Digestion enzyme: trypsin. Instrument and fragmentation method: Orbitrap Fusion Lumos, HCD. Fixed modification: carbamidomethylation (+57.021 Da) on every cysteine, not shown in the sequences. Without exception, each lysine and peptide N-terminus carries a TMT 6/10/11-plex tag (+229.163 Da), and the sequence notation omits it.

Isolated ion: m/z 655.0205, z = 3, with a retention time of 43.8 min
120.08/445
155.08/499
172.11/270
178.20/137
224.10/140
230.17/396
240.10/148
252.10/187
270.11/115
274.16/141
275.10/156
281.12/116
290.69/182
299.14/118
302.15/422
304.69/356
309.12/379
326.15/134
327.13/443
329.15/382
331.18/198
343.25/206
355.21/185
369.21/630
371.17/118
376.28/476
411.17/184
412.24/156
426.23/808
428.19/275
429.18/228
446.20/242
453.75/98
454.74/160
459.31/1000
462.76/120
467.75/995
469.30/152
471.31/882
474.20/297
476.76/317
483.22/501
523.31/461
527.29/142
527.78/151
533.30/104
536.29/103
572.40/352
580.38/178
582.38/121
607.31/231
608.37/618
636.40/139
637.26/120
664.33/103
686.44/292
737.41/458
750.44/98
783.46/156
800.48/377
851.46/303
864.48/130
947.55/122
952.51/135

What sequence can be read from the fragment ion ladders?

The precursor, m/z 655.0205 with charge state 3+, has neutral mass 1962.040 Da.

y ions: C-terminus first, starting mass water plus a proton (19.018):
y1 376.28: +357.26 = K(+229.16)
y2 523.31: +147.03 = M(+15.99)
y3 636.40: +113.09 = L/I
y4 750.44: +114.04 = N
y5 864.48: +114.04 = N
Last y ion to whole peptide (MH+): 1098.57 = a gap that this step does not resolve

b series read N-terminus first; origin at a proton (1.007):
b1 343.25: +342.24 = L/I with the terminal +229.16
b2 471.31: +128.06 = Q
b3 608.37: +137.06 = H
b4 737.41: +129.04 = E
b5 851.46: +114.05 = N
b6 952.51: +101.05 = T

Across the two ladders, b 952.51 to the complement of y 864.48: 147.06 = F

Peptide: LQHENTFNNIM[Oxidation]K | calculated mass: 1962.040 Da. The mass differences alone cannot distinguish L from I.

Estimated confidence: high, 99%
Matched peaks: 120.08: Imm-F, 230.17: whole tag, 304.69: b3++, 343.25: b1+, 369.21: b4++, 376.28: y1+, 426.23: b5++, 459.31: y2-CH4SO+, 467.75: b6-H2O++, 471.31: b2+, 476.76: b6++, 523.31: y2+, 572.40: y3-CH4SO+, 580.38: a3+, 607.31: b8++, 608.37: b3+, 636.40: y3+, 664.33: b9++, 686.44: y4-CH4SO+, 737.41: b4+, 750.44: y4+, 800.48: y5-CH4SO+, 851.46: b5+, 864.48: y5+, 947.55: y6-CH4SO+, 952.51: b6+